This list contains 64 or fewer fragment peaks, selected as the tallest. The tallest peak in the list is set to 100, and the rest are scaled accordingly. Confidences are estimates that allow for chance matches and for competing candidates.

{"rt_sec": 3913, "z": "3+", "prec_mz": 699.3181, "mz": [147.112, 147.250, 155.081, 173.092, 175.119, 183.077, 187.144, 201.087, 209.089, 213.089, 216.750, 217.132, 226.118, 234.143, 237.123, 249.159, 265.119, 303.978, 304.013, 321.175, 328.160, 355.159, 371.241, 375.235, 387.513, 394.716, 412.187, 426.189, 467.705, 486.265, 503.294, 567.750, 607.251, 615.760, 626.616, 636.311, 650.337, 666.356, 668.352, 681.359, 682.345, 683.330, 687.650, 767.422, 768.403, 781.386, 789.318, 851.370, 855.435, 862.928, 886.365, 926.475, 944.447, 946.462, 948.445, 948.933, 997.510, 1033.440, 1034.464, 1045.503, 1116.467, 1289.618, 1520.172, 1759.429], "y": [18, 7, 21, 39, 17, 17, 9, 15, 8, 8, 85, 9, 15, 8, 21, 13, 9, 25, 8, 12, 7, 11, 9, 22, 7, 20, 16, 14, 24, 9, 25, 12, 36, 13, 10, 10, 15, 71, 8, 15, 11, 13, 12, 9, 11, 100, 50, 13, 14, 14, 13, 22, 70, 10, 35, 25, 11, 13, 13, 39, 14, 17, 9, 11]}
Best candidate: EAPQEHDPFTYDYQSLR, probability 0.99
Modifications: none; Formula: C93H130N24O32; Monoisotopic mass: 2094.9283 Da; Precursor error: +2.0 ppm; Explained intensity: 52%; Bonds covered: 9 of 16; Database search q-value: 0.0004; Protein: Phospholemman (FXYD1, Q3SZX0); Location: 21-37; Termini: one end was not made by the enzyme; Residues the ladder does not order: E1-A2, P3-D7, P8-F9, S15-L16
Ion assignments: 173.092 (a2) | 175.119 (y1) | 183.077 (b2-18) | 201.087 (b2) | 213.089 (internal DP) | 226.118 (internal PQ) | 237.123 (internal TY-28) | 265.119 (internal TY) | 355.159 (internal PQE) | 375.235 (y3) | 412.187 (internal FTY) | 486.265 (y4-17) | 503.294 (y4) | 567.750 (b10-18^2+) | 607.251 (internal PQEHD) | 636.311 (y10-18^2+) | 666.356 (y5) | 781.386 (y6) | 789.318 (b7-18) | 886.365 (b8-18) | 944.447 (y7) | 1033.440 (b9-18) | 1045.503 (y8) | 1289.618 (y10)

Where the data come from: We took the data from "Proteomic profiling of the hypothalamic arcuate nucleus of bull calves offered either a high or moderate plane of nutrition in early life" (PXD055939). In terms of species, the sample is from Bos taurus. Tissue homogenised with beads, protein extracted and digested with the PreOmics iST kit; peptides in 3% acetonitrile/0.1% formic acid analysed by label-free nanoLC-MS/MS on an M-Class UPLC coupled to a Q Exactive HF-X; MaxQuant/Andromeda search. Experimental condition: material: hypothalamic arcuate nucleus. The proteins underwent trypsin digestion. For these spectra the fragmentation method was HCD.